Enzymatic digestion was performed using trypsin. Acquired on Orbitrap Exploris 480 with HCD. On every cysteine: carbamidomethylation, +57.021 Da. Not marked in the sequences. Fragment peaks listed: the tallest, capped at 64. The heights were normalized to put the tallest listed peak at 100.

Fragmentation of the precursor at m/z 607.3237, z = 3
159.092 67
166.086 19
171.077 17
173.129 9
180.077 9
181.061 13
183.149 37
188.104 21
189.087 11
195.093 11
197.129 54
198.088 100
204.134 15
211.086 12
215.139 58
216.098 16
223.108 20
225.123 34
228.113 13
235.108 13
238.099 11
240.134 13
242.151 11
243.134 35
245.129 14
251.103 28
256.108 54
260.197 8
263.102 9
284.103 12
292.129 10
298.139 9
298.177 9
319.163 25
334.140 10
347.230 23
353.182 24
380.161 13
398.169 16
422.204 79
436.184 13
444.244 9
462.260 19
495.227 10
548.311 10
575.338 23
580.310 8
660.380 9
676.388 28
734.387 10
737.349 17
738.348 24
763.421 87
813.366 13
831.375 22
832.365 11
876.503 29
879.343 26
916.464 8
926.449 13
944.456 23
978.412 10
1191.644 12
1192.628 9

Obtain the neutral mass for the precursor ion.
Evaluating 3 × (m/z − 1.00728) gives 1818.949 Da.

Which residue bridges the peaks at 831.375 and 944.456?
Observed 113.081, residue mass 113.084, matched to leucine or isoleucine (L/I).

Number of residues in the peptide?
The peptide has 16 residues.

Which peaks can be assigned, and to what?
763.421 = y7 | 215.139 = a2 | 243.134 = b2 | 225.123 = b2-18 | 876.503 = y8 | 676.388 = y6 | 575.338 = y5 | 944.456 = b8 | 347.230 = y3 | 831.375 = b7 | 462.260 = y4 | 926.449 = b8-18 | 813.366 = b7-18 | 1191.644 = y11 | 444.244 = y4-18 | 660.380 = y12^2 | 916.464 = a8 | 260.197 = y2

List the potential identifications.
IEEEKDSLLSTLDSIK
P(correct): 99%
Alternatives: none